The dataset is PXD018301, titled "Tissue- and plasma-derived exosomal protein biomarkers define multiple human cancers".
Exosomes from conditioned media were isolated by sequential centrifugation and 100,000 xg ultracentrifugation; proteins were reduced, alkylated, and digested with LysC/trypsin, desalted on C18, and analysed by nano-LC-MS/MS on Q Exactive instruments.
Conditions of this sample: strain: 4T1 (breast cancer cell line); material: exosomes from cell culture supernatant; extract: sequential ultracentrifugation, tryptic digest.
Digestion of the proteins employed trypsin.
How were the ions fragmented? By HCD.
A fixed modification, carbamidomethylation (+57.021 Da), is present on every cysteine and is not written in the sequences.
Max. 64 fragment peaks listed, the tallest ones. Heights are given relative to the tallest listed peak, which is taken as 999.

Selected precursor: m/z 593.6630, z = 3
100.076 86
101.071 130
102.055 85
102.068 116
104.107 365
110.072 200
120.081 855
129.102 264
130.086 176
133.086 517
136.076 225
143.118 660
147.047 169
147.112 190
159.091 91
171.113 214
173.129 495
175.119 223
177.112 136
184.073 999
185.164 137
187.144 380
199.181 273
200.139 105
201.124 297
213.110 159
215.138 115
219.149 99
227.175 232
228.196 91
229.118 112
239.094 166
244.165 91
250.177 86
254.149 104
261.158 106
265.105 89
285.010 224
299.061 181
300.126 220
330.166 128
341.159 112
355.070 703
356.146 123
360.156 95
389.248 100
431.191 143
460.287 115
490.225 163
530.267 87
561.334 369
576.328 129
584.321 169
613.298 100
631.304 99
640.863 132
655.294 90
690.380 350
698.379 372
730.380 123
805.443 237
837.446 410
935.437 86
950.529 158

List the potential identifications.
TVMDLAVVLFETATLR (confident)

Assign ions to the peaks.
175.12 → y1
389.25 → y3
460.29 → y4
561.33 → y5
690.38 → y6
837.45 → y7
950.53 → y8
201.12 → b2
631.30 → b6
730.38 → b7
613.30 → b6-H2O
173.13 → a2
360.16 → int MDL
102.06 → imm E
120.08 → imm F

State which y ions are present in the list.
y1, y3, y4, y5, y6, y7 and y8.